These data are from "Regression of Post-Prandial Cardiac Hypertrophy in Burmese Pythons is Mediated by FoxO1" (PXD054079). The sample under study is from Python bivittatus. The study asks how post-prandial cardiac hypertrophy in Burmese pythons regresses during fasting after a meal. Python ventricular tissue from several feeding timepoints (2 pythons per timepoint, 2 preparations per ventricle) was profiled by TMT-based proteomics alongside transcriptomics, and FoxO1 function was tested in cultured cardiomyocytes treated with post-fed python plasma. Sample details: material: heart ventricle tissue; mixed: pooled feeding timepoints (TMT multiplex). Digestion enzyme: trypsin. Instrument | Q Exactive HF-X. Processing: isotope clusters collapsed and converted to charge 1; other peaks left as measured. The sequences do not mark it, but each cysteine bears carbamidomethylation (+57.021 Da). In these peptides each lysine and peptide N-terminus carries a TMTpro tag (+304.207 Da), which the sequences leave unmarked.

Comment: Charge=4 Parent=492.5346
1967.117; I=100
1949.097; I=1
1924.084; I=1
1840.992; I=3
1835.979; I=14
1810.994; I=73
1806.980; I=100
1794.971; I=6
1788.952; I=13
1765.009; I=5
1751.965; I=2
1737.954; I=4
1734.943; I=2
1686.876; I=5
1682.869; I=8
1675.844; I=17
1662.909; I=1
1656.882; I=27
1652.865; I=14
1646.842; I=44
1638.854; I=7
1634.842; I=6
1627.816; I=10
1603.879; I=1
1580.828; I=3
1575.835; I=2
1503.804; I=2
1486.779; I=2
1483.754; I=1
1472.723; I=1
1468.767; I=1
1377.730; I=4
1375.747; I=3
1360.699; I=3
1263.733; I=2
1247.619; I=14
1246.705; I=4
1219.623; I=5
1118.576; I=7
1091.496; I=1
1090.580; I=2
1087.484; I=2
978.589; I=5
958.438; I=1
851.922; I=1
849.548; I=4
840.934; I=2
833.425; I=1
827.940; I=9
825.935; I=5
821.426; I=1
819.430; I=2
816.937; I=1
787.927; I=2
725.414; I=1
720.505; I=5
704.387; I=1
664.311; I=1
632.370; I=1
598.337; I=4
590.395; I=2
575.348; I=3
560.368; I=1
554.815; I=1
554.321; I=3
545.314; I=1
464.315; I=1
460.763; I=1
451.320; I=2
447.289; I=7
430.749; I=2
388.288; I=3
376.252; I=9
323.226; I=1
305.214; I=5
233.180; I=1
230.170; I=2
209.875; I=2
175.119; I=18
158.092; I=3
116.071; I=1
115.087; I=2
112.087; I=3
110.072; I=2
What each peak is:
- 112.087: immonium R-NH3
- 158.092: y(1)-NH3
- 175.119: y(1)
- 305.214: whole tag
- 376.252: b(1)
- 430.749: b(5)++
- 447.289: b(2)
- 545.314: y(6)-H2O++
- 554.321: y(6)++
- 575.348: b(3)
- 590.395: y(2)-NH3
- 598.337: b(10)+++
- 632.370: y(7)++
- 704.387: b(4)
- 720.505: y(3)
- 787.927: y(10)-NH3++
- 849.548: y(4)
- 978.589: y(5)
- 1090.580: a(7)
- 1118.576: b(7)
- 1219.623: a(8)
- 1246.705: y(7)-NH3
- 1247.619: b(8)
- 1263.733: y(7)
- 1360.699: b(9)
- 1375.747: y(8)-NH3
- 1503.804: y(9)-NH3
- 1967.117: precursor
Top hit: AAQEREEELKR [99%]
PTMs: only the fixed ones
Theoretical neutral mass: 1966.1093 Da
Mass error: +0.0 ppm
Matched intensity: 34%
Backbone bonds with an ion: 10 of 10
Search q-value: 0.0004
From protein: A-kinase anchor protein 2 isoform X4 (LOC103057419, A0A9F2PND9)
Location: 1173-1183
Taxon: Python bivittatus